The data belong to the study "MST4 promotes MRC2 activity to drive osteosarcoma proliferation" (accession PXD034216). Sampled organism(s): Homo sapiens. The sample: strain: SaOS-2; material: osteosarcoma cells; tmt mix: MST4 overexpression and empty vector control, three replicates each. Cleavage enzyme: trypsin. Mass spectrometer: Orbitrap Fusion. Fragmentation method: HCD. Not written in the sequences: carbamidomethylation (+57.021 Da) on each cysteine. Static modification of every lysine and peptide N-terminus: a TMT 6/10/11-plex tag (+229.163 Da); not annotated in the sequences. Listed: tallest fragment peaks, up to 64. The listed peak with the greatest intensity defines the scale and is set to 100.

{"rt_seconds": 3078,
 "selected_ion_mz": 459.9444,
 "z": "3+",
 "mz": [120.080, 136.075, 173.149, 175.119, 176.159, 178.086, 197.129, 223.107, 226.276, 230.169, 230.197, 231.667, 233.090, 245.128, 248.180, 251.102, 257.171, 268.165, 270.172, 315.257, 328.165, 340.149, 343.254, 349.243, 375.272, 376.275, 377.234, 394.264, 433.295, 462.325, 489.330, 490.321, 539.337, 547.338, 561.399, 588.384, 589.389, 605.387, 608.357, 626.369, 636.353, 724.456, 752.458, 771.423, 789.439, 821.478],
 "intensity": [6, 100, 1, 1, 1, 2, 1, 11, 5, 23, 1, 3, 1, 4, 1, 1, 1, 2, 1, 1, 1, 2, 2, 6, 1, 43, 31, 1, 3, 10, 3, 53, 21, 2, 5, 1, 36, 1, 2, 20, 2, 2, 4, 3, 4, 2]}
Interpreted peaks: 120.080 -> imm. F, 136.075 -> imm. Y, 223.107 -> internal YS-CO, 230.169 -> whole tag, 233.090 -> internal YS-H2O, 251.102 -> internal YS, 270.172 -> y2++, 349.243 -> a1, 376.275 -> y1, 377.234 -> b1, 462.325 -> a2, 490.321 -> b2, 539.337 -> y2, 561.399 -> a3, 589.389 -> b3, 608.357 -> y3-H2O, 626.369 -> y3, 724.456 -> a4, 752.458 -> b4, 771.423 -> y4-H2O, 789.439 -> y4, 821.478 -> b5-H2O
Proposed sequence: FIVYSYK
Match confidence: 0.99
Modifications: only the fixed ones; Theoretical neutral mass: 1376.8110 Da; Precursor error: +0.3 ppm; Explained intensity: 90%; Backbone bonds with an ion: 6 of 6; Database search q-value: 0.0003; Source protein: Glia maturation factor beta (GMFB, P60983); Protein positions: 68-74; Species: Homo sapiens; Observed mass: 1376.811 Da; Residues whose order the peaks leave open: none